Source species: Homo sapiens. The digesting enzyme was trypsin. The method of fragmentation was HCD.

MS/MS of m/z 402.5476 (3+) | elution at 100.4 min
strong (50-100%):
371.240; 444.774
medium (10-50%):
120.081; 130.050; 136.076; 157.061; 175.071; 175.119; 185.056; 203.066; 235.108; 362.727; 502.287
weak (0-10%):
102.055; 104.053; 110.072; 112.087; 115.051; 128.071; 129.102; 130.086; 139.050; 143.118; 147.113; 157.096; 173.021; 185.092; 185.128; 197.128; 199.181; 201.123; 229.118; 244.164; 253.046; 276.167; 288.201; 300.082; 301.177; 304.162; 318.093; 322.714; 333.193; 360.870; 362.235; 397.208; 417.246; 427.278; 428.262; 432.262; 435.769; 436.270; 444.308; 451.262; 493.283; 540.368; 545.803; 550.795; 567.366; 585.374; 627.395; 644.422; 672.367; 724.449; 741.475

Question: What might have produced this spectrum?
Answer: DSDFPSILRR
P(correct): 0.99

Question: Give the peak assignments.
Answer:
371.240 y6^2
444.774 y7^2
120.081 imm F
175.071 a2
175.119 y1
502.287 y8^2
362.727 y6-NH3^2
185.056 b2-H2O
203.066 b2
627.395 y5-NH3
322.714 y5^2
300.082 b3-H2O
724.449 y6-NH3
201.123 int. SI
545.803 y9^2
362.235 y6-H2O^2
644.422 y5
741.475 y6
185.092 int. PS
493.283 y8-H2O^2
436.270 y7-H2O^2 iso1
435.769 y7-H2O^2
112.087 imm R-NH3
444.308 y3
318.093 b3
427.278 y3-NH3
157.096 int. PS-CO

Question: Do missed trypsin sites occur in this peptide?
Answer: Yes, 1: after R9.

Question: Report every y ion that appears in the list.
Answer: y1, y3, y5, y6, y7, y8 and y9.

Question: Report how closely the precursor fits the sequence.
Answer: Against the calculated m/z of 402.5473, the error is +0.8 ppm.